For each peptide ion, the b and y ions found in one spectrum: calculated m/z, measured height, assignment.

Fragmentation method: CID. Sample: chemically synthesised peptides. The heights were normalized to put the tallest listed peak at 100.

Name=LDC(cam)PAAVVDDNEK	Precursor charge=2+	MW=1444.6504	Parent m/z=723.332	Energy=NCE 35
#mz Intensity Annotation
229.12 2 b2
276.16 4 y2
389.15 25 b3
390.20 10 y3
486.20 1 b4
505.23 20 y4
529.26 5 y10^2+
557.24 7 b5
609.28 100 y11^2+
620.25 26 y5
628.28 17 b6
666.79 2 y12^2+
818.39 38 y7
826.41 11 b8
889.43 18 y8
941.44 4 b9
960.46 6 y9
1056.47 2 b10
1057.52 75 y10
1217.55 4 y11
1299.55 2 b12

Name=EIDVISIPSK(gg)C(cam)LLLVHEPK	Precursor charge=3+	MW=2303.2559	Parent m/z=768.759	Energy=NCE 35
#mz Intensity Annotation
243.13 3 b2
244.17 4 y2
358.16 8 b3
373.21 4 y3
418.26 2 y7^2+
457.23 16 b4
474.80 2 y8^2+
510.27 10 y4
554.81 3 y9^2+
570.31 9 b5
598.83 3 b10^2+
609.34 10 y5
657.35 5 b6
675.88 5 y10^2+
678.85 3 b11^2+
719.40 8 y11^2+
722.42 12 y6
735.39 5 b12^2+
791.93 2 b13^2+
824.47 19 y13^2+
835.50 8 y7
848.47 2 b14^2+
867.98 100 y14^2+
898.01 2 b15^2+
924.52 69 y15^2+
948.59 4 y8
954.51 2 b9
966.53 1 b16^2+
974.06 22 y16^2+
1031.57 77 y17^2+
1079.58 2 b18^2+
1088.11 3 y18^2+
1108.62 5 y9
1534.84 2 y12

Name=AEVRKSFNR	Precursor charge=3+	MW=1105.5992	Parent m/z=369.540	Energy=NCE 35
#mz Intensity Annotation
175.12 11 y1
201.09 19 b2
262.13 2 y4^2+
289.16 11 y2
292.68 5 b5^2+
326.18 3 y5^2+
336.20 9 b6^2+
404.23 14 y6^2+
409.73 3 b7^2+
436.23 14 y3
453.77 100 y7^2+
456.26 2 b4
466.75 3 b8^2+
518.29 45 y8^2+
523.26 14 y4
584.35 6 b5

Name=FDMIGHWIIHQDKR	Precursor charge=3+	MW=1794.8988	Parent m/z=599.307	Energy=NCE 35
#mz Intensity Annotation
175.12 5 y1
263.10 14 b2
303.21 55 y2
342.18 5 y5^2+
394.14 15 b3
398.72 3 y6^2+
418.24 2 y3
455.27 2 y7^2+
500.74 3 b8^2+
507.23 6 b4
546.30 9 y4
548.31 13 y8^2+
557.28 2 b9^2+
564.25 4 b5
616.84 12 y9^2+
625.81 6 b10^2+
645.35 84 y10^2+
683.36 10 y5
689.84 4 b11^2+
701.31 4 b6
701.89 49 y11^2+
747.35 100 b12^2+
767.41 62 y12^2+
796.44 5 y6
811.40 10 b13^2+
824.92 22 y13^2+
887.39 2 b7
909.53 3 y7
1000.47 5 b8
1095.61 2 y8
1113.56 5 b9
1232.66 1 y9

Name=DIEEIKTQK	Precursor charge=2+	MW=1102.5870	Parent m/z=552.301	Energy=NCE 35
#mz Intensity Annotation
229.12 27 b2
275.17 4 y2
309.20 1 y5^2+
358.16 22 b3
364.69 4 b6^2+
373.72 3 y6^2+
376.22 39 y3
415.22 3 b7^2+
438.25 70 y7^2+
479.25 8 b8^2+
487.20 57 b4
494.79 68 y8^2+
504.31 41 y4
600.29 24 b5
617.40 49 y5
728.38 14 b6
746.44 67 y6
829.43 8 b7
875.48 100 y7
957.49 22 b8

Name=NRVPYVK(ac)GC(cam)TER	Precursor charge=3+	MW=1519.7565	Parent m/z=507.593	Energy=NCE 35
#mz Intensity Annotation
175.12 1 y1
234.14 1 b4^2+
271.15 1 b2
283.12 2 y4^2+
304.16 1 y2
311.63 3 y5^2+
315.67 3 b5^2+
365.21 14 b6^2+
370.22 7 b3
396.69 20 y6^2+
405.21 5 y3
446.22 13 y7^2+
450.26 100 b7^2+
478.77 9 b8^2+
558.78 6 b9^2+
565.24 7 y4
576.28 8 y9^2+
609.31 2 b10^2+
622.26 57 y5
625.81 4 y10^2+
630.34 18 b5
673.83 3 b11^2+
729.40 11 b6
792.37 17 y6
891.44 3 y7
899.51 3 b7

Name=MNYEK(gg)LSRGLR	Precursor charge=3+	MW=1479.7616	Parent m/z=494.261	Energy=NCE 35
#mz Intensity Annotation
246.09 8 b2
294.68 4 y5^2+
345.22 2 y3
351.22 4 y6^2+
409.15 3 b3
472.29 21 y7^2+
536.81 18 y8^2+
568.78 2 b8^2+
618.35 100 y9^2+
675.37 71 y10^2+
701.44 1 y6

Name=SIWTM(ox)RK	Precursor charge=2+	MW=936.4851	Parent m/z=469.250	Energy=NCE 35
#mz Intensity Annotation
147.11 2 y1
201.12 10 b2
303.21 2 y2
369.19 100 y5^2+
387.20 4 b3
425.73 6 y6^2+
450.25 10 y3
488.25 3 b4
551.30 22 y4
737.38 48 y5
791.39 4 b6

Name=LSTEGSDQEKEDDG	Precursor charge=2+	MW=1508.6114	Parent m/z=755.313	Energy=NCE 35
#mz Intensity Annotation
306.09 2 y3
431.21 7 b4
435.14 2 y4
468.18 1 y8^2+
488.24 6 b5
538.25 3 b10^2+
540.21 2 y10^2+
563.23 21 y5
575.27 2 b6
602.77 7 b11^2+
604.73 4 y11^2+
655.25 30 y12^2+
660.28 35 b12^2+
690.29 15 b7
692.27 17 y6
698.77 42 y13^2+
717.80 100 b13^2+
818.35 4 b8
820.33 8 y7
935.36 12 y8
947.40 14 b9
1022.39 13 y9
1075.49 7 b10
1079.41 36 y10
1204.53 12 b11
1208.45 6 y11
1309.50 5 y12
1319.56 8 b12
1396.53 2 y13

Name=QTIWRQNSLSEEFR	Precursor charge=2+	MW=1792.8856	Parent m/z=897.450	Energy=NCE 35
#mz Intensity Annotation
322.19 86 y2
451.23 31 y3
580.27 9 y4
633.32 6 y10^2+
667.30 29 y5
685.38 14 b5
726.35 9 y11^2+
736.86 3 b12^2+
780.39 17 y6
782.90 14 y12^2+
813.44 9 b6
833.42 14 y13^2+
867.42 46 y7
927.48 11 b7
981.46 31 y8
1014.51 9 b8
1109.52 54 y9
1127.60 23 b9
1214.63 11 b10
1343.67 49 b11
1472.71 100 b12
1619.78 23 b13

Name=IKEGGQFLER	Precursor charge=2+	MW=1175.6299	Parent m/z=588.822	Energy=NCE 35
#mz Intensity Annotation
175.12 2 y1
242.19 14 b2
243.14 1 b5^2+
304.16 3 y2
371.23 14 b3
417.25 3 y3
428.25 1 b4
532.28 62 y9^2+
564.31 6 y4
613.33 2 b6
692.37 3 y5
749.39 7 y6
760.40 2 b7
806.42 40 y7
873.48 2 b8
935.46 100 y8
1002.53 4 b9

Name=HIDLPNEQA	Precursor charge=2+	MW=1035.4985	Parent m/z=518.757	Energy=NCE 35
#mz Intensity Annotation
218.11 12 y2
240.13 5 b4^2+
345.68 3 b6^2+
347.16 3 y3
366.18 3 b3
410.20 100 b7^2+
461.20 3 y4
474.23 99 b8^2+
479.26 63 b4
558.25 27 y5
576.31 4 b5
671.34 1 y6
690.36 21 b6
819.40 32 b7